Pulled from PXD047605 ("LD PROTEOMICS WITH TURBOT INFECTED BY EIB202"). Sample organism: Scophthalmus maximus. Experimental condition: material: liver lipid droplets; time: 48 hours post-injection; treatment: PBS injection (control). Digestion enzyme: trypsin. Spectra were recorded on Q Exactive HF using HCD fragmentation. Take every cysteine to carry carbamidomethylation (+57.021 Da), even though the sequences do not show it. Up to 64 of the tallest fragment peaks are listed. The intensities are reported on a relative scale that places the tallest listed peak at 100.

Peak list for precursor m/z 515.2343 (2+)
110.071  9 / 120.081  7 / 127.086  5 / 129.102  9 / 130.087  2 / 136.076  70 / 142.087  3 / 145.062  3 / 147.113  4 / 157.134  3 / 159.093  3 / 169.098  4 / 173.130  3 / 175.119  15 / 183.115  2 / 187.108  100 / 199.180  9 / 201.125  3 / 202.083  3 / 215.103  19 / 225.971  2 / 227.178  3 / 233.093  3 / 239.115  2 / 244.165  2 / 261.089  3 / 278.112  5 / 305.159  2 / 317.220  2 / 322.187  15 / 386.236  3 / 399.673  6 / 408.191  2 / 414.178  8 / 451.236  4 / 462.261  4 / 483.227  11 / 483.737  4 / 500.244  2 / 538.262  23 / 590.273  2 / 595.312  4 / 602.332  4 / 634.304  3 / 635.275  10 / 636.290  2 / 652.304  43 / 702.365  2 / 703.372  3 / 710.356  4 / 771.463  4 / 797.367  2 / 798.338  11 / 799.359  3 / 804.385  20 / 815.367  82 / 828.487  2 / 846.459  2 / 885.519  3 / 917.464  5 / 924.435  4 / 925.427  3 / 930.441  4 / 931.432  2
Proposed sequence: DVYNSEFR (prob. 99%)
Calculated monoisotopic mass: 1028.4563 Da
Matched intensity: 68%
Residues whose order the peaks leave open: D1-V2, S5-E6
Peak identities: 175.119: y1; 322.187: y2; 538.262: y4; 652.304: y5; 815.367: y6; 408.191: y6++; 215.103: b2; 305.159: y2-NH3; 635.275: y5-NH3; 798.338: y6-NH3; 399.673: y6-NH3++; 187.108: a2; 202.083: internal NS; 278.112: internal YN; 120.081: immonium F; 136.076: immonium Y